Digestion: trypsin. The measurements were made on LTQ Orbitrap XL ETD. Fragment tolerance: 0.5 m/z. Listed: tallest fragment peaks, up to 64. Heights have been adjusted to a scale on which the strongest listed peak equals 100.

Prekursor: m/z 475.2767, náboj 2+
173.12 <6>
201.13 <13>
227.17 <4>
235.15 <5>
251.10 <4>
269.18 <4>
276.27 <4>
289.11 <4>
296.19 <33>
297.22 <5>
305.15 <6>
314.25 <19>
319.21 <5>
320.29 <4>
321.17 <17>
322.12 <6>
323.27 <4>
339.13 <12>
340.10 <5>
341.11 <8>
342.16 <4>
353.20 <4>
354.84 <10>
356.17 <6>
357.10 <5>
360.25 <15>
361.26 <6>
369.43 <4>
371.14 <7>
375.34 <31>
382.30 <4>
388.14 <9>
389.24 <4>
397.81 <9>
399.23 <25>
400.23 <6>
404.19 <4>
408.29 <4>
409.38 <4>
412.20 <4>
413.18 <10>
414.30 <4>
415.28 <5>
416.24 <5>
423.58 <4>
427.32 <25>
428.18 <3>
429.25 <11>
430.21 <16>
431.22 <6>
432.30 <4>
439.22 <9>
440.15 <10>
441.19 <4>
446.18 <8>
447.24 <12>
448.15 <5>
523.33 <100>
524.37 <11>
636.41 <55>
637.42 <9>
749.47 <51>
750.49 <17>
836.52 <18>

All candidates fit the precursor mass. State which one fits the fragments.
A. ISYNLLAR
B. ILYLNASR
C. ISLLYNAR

C; ISLLYNAR. The number of matched b and y ions is 4 for A, 3 for B and 9 for C.

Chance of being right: 0.99
Identified fragments:
* 173.12 = a2
* 201.13 = b2
* 296.19 = b3-H2O
* 314.25 = b3
* 360.25 = y3
* 375.34 = y6^2
* 427.32 = b4
* 428.18 = b4 iso1
* 523.33 = y4
* 524.37 = y4 iso1
* 636.41 = y5
* 637.42 = y5 iso1
* 749.47 = y6
* 750.49 = y6 iso1
* 836.52 = y7